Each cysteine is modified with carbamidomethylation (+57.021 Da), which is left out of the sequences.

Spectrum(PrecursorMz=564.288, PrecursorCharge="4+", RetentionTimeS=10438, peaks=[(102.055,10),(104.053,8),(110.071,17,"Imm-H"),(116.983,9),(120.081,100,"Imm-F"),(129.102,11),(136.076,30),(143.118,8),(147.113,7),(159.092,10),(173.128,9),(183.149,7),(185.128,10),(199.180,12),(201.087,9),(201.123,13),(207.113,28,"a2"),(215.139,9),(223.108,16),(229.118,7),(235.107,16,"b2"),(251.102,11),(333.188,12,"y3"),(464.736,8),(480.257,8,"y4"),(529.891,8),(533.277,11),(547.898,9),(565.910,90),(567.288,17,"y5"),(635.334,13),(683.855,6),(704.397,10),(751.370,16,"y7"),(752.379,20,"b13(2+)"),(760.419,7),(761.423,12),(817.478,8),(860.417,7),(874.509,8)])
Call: FSPIHSQLDHLLDPSSFTGR (highly likely, 90%)
Modifications: none
Molecular formula: C101H152N28O31
Calculated mass: 2253.1178 Da
Intensity explained: 37%
Protein: Adenylosuccinate lyase (ADSL, P30566)
Protein positions: 433-452
Protein's organism: Homo sapiens
Observed mass: 2253.123 Da
Order not shown by the fragments: F1-S2, P3-D13, P14-S15, T18-R20

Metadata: The specimen is from Homo sapiens. Sample conditions: material: breast tumour tissue (FFPE) spiked with super-SILAC mix. Acquired with HCD fragmentation.